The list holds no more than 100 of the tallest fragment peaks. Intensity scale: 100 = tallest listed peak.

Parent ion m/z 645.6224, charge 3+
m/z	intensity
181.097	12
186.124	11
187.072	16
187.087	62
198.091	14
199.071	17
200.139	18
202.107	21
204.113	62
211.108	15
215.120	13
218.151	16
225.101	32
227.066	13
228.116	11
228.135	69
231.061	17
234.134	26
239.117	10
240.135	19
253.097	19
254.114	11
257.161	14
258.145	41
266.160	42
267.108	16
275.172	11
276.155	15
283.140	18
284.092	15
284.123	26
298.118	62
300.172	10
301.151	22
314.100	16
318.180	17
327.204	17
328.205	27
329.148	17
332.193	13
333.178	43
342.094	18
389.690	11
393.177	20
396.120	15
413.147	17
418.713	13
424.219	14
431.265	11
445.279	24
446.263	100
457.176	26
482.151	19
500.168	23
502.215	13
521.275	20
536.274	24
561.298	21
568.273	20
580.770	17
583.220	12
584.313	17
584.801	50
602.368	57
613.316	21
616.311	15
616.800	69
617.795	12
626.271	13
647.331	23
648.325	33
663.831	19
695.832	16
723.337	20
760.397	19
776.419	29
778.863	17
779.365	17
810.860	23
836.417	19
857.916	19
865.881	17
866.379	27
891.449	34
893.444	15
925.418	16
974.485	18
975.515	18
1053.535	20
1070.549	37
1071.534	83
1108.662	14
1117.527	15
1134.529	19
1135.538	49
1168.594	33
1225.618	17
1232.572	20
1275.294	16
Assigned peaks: y2 +Q[+0.9840]K = 276.155 | y3 +G = 333.178 | y4 +L = 446.263 | y5 +D = 561.298 | y6 +S = 648.325 | y7 +K = 776.419 | y8 +D = 891.449 | y10 +PM[+15.9949] = 1135.538 | y10^2 = 568.273 | y11 +P = 1232.572 | y11^2 = 616.800 | y13^2 +TG = 695.832 | y15^2 +DD = 810.860 | y2-H2O = 258.145 | y4-NH3^2 = 215.120 | y9-CH4SO = 974.485 | y10-CH4SO = 1071.534 | y10-H2O = 1117.527 | y10-CH4SO^2 = 536.274 | y11-CH4SO = 1168.594 | y11-CH4SO^2 = 584.801 | y12-CH4SO = 1225.618 | y13-CH4SO^2 = 663.831 | y15-CH4SO^2 = 778.863 | y16-H2O^2 = 865.881 | y16-NH3^2 = 866.379 | b2-NH3 = 298.118 | b3-NH3 = 413.147 | int. PPM[+15.9949]D = 457.176 | y15-CH4SO^2 13C = 779.365
Candidates, best first:
  WQDDTGPPM[+15.9949]DKSDLGQ[+0.9840]K (70%)
  other (30%)

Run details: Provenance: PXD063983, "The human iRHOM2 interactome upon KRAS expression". Biological source: Homo sapiens. Peptides were produced with trypsin as the protease. Data were collected with HCD fragmentation on Q Exactive.